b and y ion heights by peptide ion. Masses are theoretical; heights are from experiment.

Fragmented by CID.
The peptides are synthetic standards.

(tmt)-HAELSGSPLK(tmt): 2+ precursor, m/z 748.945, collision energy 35
• 367.229/0.50 b1
• 376.276/0.75 y1
• 438.266/0.33 b2
• 504.769/0.08 b8 2+
• 567.309/0.92 b3
• 586.413/0.83 y3
• 673.445/0.42 y4
• 680.393/0.67 b4
• 730.466/1.00 y5
• 767.425/0.25 b5
• 817.498/1.00 y6
• 824.446/0.25 b6
• 911.478/0.42 b7
• 930.582/0.75 y7
• 1008.531/0.08 b8
• 1059.625/0.42 y8
• 1121.615/0.33 b9
• 1130.662/0.75 y9

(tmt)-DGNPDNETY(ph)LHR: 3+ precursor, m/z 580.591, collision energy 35
• 175.119/0.04 y1
• 213.135/0.10 y3 2+
• 312.178/0.12 y2
• 334.649/0.03 y4 2+
• 345.197/0.05 b1
• 385.173/0.18 y5 2+
• 402.219/0.03 b2
• 425.262/0.16 y3
• 449.695/0.05 y6 2+
• 506.716/0.27 y7 2+
• 516.262/1.00 b3
• 564.229/0.02 y8 2+
• 613.314/0.24 b4
• 668.292/0.44 y4
• 698.288/0.02 y11 2+
• 728.341/0.56 b5
• 769.339/0.65 y5
• 783.327/0.15 b11 2+
• 842.384/0.16 b6
• 898.382/0.06 y6
• 971.427/0.11 b7
• 1012.425/0.16 y7
• 1127.452/0.01 y8
• 1428.588/0.01 b10

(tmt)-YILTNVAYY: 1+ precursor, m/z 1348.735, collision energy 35
• 393.234/0.04 b1
• 506.318/0.13 b2
• 619.402/0.18 b3
• 720.449/0.18 b4
• 834.492/0.47 b5
• 933.561/0.81 b6
• 1004.598/1.00 b7
• 1167.661/0.96 b8

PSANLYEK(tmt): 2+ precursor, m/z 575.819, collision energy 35
• 185.092/0.03 b2
• 256.129/0.05 b3
• 370.172/0.14 b4
• 376.276/0.59 y1
• 391.237/0.02 y4 2+
• 448.258/0.09 y5 2+
• 483.256/0.33 b5
• 505.318/0.77 y2
• 527.293/0.03 y7 2+
• 646.320/0.21 b6
• 668.382/1.00 y3
• 775.362/0.15 b7
• 781.466/0.20 y4
• 895.509/0.17 y5
• 966.546/0.11 y6
• 1053.578/0.04 y7

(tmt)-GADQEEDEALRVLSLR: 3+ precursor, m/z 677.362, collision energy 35
• 244.663/0.02 y4 2+
• 287.192/0.02 b1
• 288.203/0.01 y2
• 358.229/0.03 b2
• 375.235/0.03 y3
• 464.309/0.19 y8 2+
• 473.256/0.28 b3
• 488.319/0.06 y4
• 528.830/1.00 y9 2+
• 586.343/0.28 y10 2+
• 587.388/0.11 y5
• 601.314/0.08 b4
• 650.865/0.16 y11 2+
• 722.349/0.08 b11 2+
• 730.357/0.12 b5
• 771.883/0.15 b12 2+
• 779.415/0.32 y13 2+
• 828.426/0.09 b13 2+
• 836.929/0.04 y14 2+
• 859.399/0.11 b6
• 872.447/0.21 y15 2+
• 928.484/0.16 b15 2+
• 974.426/0.36 b7
• 1103.469/0.09 b8
• 1174.506/0.03 b9

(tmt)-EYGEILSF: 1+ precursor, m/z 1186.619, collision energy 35
• 359.213/0.04 b1
• 522.276/0.08 b2
• 579.298/0.09 b3
• 708.340/0.72 b4
• 821.424/0.84 b5
• 828.414/0.02 y7
• 934.508/1.00 b6
• 1021.540/0.54 b7

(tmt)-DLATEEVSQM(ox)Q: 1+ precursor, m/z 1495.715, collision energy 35
• 458.281/0.04 b2
• 509.202/0.01 y4
• 529.318/0.09 b3
• 630.366/0.07 b4
• 759.409/0.30 b5
• 888.451/0.74 b6
• 967.404/0.01 y8
• 987.520/1.00 b7
• 1038.441/0.01 y9
• 1074.552/0.34 b8
• 1151.525/0.04 y10
• 1202.610/0.59 b9
• 1349.646/0.44 b10

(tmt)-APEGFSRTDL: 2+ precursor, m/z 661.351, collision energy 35
• 301.207/0.18 b1
• 487.766/0.11 b7 2+
• 511.251/0.02 y9 2+
• 527.303/0.14 b3
• 538.290/0.04 b8 2+
• 584.324/0.04 b4
• 591.310/0.01 y5
• 595.804/1.00 b9 2+
• 731.393/0.07 b5
• 795.400/0.15 y7
• 818.425/0.04 b6
• 924.442/0.01 y8
• 1021.495/0.36 y9